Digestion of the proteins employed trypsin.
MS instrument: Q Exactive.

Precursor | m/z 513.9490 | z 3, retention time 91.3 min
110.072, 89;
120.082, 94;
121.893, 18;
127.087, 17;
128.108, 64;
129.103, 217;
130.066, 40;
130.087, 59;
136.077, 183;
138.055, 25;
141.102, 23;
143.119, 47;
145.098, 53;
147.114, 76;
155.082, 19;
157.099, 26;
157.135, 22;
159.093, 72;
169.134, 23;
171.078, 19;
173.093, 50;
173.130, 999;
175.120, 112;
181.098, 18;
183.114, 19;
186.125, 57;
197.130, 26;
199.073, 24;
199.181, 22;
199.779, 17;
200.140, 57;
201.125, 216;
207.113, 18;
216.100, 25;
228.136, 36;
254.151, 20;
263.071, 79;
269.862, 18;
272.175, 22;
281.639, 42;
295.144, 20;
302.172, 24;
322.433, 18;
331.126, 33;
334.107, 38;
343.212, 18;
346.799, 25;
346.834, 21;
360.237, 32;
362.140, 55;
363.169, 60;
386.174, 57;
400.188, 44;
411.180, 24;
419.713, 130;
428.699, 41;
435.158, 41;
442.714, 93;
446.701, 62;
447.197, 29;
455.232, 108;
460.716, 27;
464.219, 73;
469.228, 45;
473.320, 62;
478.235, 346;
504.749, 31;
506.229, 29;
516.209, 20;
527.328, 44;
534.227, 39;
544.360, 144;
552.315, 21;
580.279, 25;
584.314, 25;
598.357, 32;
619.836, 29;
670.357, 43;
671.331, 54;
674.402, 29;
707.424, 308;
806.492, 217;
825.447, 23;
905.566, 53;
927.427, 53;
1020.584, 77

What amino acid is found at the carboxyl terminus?
Residue: arginine (R).

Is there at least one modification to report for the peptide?
Yes, the peptide is modified: oxidation on M5 and carbamidomethylation on K12.

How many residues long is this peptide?
Number of residues: 13.

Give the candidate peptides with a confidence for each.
{"TVTAM(ox)DVVYALK(cam)R": "strong"}

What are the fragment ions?
imm(Y) 136.077, internal TA-CO 145.098, internal TA-H2O 155.082, internal TA 173.093, a2 173.130, y1 175.120, b2-H2O 183.114, b2 201.125, internal M(ox)D 263.071, b3 302.172, internal AM(ox)D 334.107, y2-NH3 343.212, y2 360.237, internal M(ox)DV 362.140, internal TAM(ox)D 435.158, y3 473.320, y4-NH3 527.328, y4 544.360, y9-CH4SO 2+ 552.315, y9 2+ 584.314, y10 2+ 619.836, y11 2+ 670.357, y5 707.424, y6 806.492, y7 905.566, y8 1020.584

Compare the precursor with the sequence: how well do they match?
The mass error is +8.1 ppm, as the calculated m/z is 513.9448.

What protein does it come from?
Histone H4 (H4c1, P62806), residues 81 to 93 (shared; other genes: 1).

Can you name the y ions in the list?
y1, y2, y3, y4, y5, y6, y7, y8, y9, y10 and y11.